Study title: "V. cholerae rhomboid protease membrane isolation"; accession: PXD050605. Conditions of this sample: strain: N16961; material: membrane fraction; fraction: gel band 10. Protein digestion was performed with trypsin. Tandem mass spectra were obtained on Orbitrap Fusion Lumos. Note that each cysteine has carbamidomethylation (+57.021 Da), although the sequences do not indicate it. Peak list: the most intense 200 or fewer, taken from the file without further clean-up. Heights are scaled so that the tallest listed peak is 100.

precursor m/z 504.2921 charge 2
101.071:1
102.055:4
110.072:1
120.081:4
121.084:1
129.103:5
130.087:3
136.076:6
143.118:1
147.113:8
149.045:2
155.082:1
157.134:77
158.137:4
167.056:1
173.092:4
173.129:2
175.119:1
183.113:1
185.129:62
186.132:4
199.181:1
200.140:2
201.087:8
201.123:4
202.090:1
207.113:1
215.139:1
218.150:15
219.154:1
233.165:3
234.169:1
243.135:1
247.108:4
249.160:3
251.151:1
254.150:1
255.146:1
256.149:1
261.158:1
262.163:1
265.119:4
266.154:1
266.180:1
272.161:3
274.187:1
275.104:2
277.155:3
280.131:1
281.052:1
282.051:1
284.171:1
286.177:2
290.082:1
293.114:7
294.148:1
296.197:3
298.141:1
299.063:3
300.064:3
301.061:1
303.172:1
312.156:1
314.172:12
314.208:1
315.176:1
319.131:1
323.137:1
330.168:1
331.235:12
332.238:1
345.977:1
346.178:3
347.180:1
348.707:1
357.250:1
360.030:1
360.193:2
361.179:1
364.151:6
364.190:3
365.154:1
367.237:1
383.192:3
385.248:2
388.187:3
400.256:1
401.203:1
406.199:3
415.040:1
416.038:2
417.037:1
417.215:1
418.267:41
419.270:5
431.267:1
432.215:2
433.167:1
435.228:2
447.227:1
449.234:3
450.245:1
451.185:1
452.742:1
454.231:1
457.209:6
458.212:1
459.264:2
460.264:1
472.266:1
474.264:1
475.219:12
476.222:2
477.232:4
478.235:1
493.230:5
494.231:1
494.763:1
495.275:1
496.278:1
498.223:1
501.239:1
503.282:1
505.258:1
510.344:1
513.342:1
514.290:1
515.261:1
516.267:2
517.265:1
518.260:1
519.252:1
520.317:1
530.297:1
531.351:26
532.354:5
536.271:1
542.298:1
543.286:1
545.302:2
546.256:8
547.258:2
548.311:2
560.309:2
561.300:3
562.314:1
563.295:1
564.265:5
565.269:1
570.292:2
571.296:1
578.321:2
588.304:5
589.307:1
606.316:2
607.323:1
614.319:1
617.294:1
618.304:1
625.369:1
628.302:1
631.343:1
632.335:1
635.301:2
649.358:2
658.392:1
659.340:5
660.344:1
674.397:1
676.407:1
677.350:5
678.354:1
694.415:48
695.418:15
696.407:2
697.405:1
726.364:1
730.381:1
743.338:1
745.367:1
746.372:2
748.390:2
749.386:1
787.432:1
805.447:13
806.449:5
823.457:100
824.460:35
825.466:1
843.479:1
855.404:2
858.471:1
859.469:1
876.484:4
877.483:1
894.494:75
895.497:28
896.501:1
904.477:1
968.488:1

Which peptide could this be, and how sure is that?
LAEYISLAK 99%

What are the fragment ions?
147.11 y(1), 218.15 y(2), 331.24 y(3), 418.27 y(4), 531.35 y(5), 266.18 y(5)++, 694.42 y(6), 823.46 y(7), 894.49 y(8), 185.13 b(2), 314.17 b(3), 477.23 b(4), 677.35 b(6), 129.10 y(1)-H2O, 130.09 y(1)-NH3, 200.14 y(2)-H2O, 201.12 y(2)-NH3, 314.21 y(3)-NH3, 400.26 y(4)-H2O, 513.34 y(5)-H2O, 676.41 y(6)-H2O, 805.45 y(7)-H2O, 876.48 y(8)-H2O, 659.34 b(6)-H2O, 157.13 a(2), 286.18 a(3), 649.36 a(6), 173.09 AE-CO internal, 201.09 AE internal, 249.16 YI-CO internal, 254.15 SLA-H2O internal, 265.12 EY-CO internal, 272.16 SLA internal, 275.10 EY-H2O internal, 277.16 YI internal, 293.11 EY internal, 346.18 YIS-H2O internal, 364.15 AEY internal, 364.19 YIS internal, 385.25 ISLA internal, 388.19 EYI-H2O internal, 406.20 EYI internal, 493.23 EYIS internal, 102.06 E immonium, 136.08 Y immonium, 158.14 a(2) isotope, 186.13 b(2) isotope, 202.09 AE internal isotope, 219.15 y(2) isotope, 315.18 b(3) isotope, 332.24 y(3) isotope, 347.18 YIS-H2O internal isotope, 365.15 AEY internal isotope, 419.27 y(4) isotope, 478.24 b(4) isotope, 494.23 EYIS internal isotope, 532.35 y(5) isotope, 660.34 b(6)-H2O isotope, 678.35 b(6) isotope, 695.42 y(6) isotope, 806.45 y(7)-H2O isotope, 824.46 y(7) isotope, 825.47 y(7) 2nd isotope, 877.48 y(8)-H2O isotope, 895.50 y(8) isotope, 896.50 y(8) 2nd isotope

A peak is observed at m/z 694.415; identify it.
m/z 694.415 is y(6): the last 6 residues (YISLAK), charge 1+.

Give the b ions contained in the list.
b2, b3, b4 and b6.

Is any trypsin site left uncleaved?
None present.